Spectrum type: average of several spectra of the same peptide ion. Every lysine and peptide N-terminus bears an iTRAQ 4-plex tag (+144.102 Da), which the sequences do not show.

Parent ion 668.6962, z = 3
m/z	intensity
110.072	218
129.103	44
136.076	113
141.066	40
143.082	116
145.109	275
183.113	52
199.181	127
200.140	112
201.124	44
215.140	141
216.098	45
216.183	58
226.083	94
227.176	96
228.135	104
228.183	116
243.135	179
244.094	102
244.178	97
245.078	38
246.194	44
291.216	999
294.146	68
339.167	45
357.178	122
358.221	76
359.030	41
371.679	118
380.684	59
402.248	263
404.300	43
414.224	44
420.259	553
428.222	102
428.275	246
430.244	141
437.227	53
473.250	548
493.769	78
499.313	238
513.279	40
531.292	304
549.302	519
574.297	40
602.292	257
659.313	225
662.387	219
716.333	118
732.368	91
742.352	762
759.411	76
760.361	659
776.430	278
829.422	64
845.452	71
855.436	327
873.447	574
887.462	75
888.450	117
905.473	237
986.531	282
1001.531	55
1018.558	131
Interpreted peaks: y1 (291.22), y2 (420.26), y3 (549.30), y4 (662.39), y5 (776.43), y6 (905.47), y7 (1018.56), b1 (244.18), b2 (358.22), b3 (473.25), b4 (602.29), b5 (659.31), b6 (760.36), b7 (873.45), b8 (986.53), y2-H2O (402.25), y3-H2O (531.29), y5-NH3 (759.41), y6-H2O (887.46), y6-NH3 (888.45), y7-NH3 (1001.53), b6-H2O (742.35), b7-H2O (855.44), a1 (216.18), a4 (574.30), a6 (732.37), a7 (845.45), internal LL-CO (199.18), internal NL-CO (200.14), internal TL (215.14), internal EN-CO (216.10), internal EN-H2O (226.08), internal LL (227.18), internal NL (228.14), internal LE (243.14), internal EN (244.09), internal DE (245.08), internal LEN-H2O (339.17), internal LEN (357.18), whole tag (145.11)
Likeliest peptide: VNDEGTLLLENLEEK (0.99)
Theoretical neutral mass: 2003.0666 Da | Explained intensity: 81% | Residues whose order the peaks leave open: none

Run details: Sample: Plasmodium falciparum. Fragment ions were generated by HCD.